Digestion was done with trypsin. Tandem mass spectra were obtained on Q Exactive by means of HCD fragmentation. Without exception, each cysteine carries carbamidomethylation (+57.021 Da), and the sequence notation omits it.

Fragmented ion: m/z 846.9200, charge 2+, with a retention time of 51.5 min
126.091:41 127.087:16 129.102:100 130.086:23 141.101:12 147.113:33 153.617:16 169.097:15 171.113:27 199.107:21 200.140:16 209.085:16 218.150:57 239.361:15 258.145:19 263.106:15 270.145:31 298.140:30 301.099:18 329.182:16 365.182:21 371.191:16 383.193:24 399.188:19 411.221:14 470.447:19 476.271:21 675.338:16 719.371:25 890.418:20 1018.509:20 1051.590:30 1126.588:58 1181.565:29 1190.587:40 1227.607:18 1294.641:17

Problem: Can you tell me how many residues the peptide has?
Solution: 15 amino acid residues.

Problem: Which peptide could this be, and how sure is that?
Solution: TPAEIYKEGDEIEAK
ID confidence: very high

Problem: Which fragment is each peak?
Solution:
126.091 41 ?
127.087 16 ?
129.102 100 y1-H2O
130.086 23 y1-NH3
141.101 12 ?
147.113 33 y1
153.617 16 ?
169.097 15 ?
171.113 27 a2
199.107 21 b2
200.140 16 y2-H2O
209.085 16 ?
218.150 57 y2
239.361 15 ?
258.145 19 ?
263.106 15 ?
270.145 31 b3
298.140 30 internal-PAE
301.099 18 ?
329.182 16 y3-H2O
365.182 21 ?
371.191 16 a4
383.193 24 ?
399.188 19 b4
411.221 14 internal-PAEI
470.447 19 ?
476.271 21 ?
675.338 16 b6
719.371 25 ?
890.418 20 y8
1018.509 20 y9
1051.590 30 ?
1126.588 58 ?
1181.565 29 y10
1190.587 40 ?
1227.607 18 ?
1294.641 17 y11